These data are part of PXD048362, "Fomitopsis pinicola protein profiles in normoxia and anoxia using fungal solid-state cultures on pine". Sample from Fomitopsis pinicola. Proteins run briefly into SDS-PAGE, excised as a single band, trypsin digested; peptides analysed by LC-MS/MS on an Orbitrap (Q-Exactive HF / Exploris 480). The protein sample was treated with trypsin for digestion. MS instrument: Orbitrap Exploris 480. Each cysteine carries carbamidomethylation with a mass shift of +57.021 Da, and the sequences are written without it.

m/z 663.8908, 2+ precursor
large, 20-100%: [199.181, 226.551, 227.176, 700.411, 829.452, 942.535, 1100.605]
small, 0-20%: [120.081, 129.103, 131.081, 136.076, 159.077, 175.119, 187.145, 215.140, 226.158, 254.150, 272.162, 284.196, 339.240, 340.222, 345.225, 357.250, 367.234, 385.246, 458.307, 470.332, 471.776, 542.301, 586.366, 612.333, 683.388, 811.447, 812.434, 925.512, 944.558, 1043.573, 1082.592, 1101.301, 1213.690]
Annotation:
175.119: y1
345.225: y3
458.307: y4
586.366: y5
700.411: y6
829.452: y7
942.535: y8
471.776: y8++
1043.573: y9
1100.605: y10
1213.690: y11
227.176: b2
284.196: b3
385.246: b4
683.388: y6-NH3
811.447: y7-H2O
812.434: y7-NH3
925.512: y8-NH3
1082.592: y10-H2O
367.234: b4-H2O
199.181: a2
357.250: a4
131.081: internal-GT-CO
159.077: internal-GT
187.145: internal-TI-CO
215.140: internal-TI
254.150: internal-LGT-H2O
272.162: internal-LGT
Peptide call: LLGTIENQLGLR, confident
Mods: none
Chemical formula: C58H103N17O18
Precursor error: +0.3 ppm
Cleavages seen: 10 of 11
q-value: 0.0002
Source protein: Formate dehydrogenase (FOMPIDRAFT_1168917, S8F027)
Protein positions: 20-31
Observed mass: 1325.767 Da